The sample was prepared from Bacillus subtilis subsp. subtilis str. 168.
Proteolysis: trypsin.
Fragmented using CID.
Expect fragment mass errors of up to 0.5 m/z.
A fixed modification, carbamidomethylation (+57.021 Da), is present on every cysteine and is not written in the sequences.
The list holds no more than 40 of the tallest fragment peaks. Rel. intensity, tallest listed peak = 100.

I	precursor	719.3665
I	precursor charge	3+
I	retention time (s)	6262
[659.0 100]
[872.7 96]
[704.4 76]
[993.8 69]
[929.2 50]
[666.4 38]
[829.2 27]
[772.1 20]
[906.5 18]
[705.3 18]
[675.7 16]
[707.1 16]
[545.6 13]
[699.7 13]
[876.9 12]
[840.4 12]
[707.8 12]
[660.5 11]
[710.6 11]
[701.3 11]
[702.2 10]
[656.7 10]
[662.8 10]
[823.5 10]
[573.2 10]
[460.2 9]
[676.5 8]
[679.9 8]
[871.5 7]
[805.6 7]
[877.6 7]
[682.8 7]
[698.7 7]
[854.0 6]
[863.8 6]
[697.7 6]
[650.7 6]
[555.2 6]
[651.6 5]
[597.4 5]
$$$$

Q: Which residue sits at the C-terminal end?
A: W (tryptophan).

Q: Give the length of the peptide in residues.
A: Peptide length = 18 residues.

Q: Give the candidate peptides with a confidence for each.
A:
  GIEISNLLPEQRMQERGW | almost certain, 99%

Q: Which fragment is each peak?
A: {"b9-18^2": 460.2, "b6-17": 597.4, "y10^2": 659.0, "y16^3": 662.8, "b12^2": 675.7, "y12^2": 772.1, "b14^2": 805.6, "b8-17": 823.5, "y13^2": 829.2, "b8": 840.4, "y14^2": 872.7, "y15^2": 929.2, "y16^2": 993.8}